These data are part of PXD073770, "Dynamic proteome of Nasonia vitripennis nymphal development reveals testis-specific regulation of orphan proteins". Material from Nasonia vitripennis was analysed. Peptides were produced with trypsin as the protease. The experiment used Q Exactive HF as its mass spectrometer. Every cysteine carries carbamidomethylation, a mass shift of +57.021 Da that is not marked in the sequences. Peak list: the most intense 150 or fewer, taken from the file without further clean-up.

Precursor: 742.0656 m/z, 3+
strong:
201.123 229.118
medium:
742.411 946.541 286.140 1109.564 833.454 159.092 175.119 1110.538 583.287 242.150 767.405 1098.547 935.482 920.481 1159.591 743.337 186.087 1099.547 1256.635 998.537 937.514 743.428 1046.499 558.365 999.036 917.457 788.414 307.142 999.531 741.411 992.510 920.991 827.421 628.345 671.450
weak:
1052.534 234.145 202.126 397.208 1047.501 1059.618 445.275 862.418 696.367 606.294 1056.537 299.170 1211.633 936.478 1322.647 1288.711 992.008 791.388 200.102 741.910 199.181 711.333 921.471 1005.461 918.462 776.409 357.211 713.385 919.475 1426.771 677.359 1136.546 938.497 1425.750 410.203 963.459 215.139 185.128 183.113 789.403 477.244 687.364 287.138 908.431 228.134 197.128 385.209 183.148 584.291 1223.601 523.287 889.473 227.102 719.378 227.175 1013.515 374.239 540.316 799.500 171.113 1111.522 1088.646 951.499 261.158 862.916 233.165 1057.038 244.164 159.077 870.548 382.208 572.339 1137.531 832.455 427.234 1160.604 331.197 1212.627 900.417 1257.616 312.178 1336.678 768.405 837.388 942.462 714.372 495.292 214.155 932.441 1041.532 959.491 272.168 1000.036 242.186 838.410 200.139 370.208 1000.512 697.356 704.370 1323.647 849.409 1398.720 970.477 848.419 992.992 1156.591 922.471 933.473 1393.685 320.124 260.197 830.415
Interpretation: DIGVWEVHEAFAAQILANLK
Confidence: secure
Chemical formula: C103H158N26O29 | Precursor error: +2.8 ppm | Organism: Nasonia vitripennis | Neutral mass: 2223.175 Da
Identified fragments:
- Imm-W, 159.092
- a(2), 201.123
- a(2) isotope, 202.126
- b(2), 229.118
- y(2)-H2O, 242.186
- y(2), 260.197
- b(3), 286.140
- int(LAN), 299.170
- y(3)-NH3, 357.211
- y(3), 374.239
- b(4), 385.209
- y(4), 445.275
- y(5), 558.365
- y(6), 671.450
- y(13)²⁺, 713.385
- y(7), 799.500
- y(8), 870.548
- b(17)-NH3²⁺, 917.457
- y(16)²⁺, 920.481
- y(18)²⁺, 998.537
- y(18)²⁺ isotope, 999.036
- y(18)²⁺ 2nd isotope, 999.531
- y(18)²⁺ 3rd isotope, 1000.036
- y(10), 1088.646
- b(10), 1136.546
- y(12), 1288.711
Looks chimeric with: DLFGDGLAIWYSK, charge 2, m/z 742.87; its peaks: y(2) 234.145, y(3) 397.208, y(4) 583.287, y(5) 696.367, y(6) 767.405, y(8) 937.514, y(9) 1052.534, y(10) 1109.564, y(11) 1256.635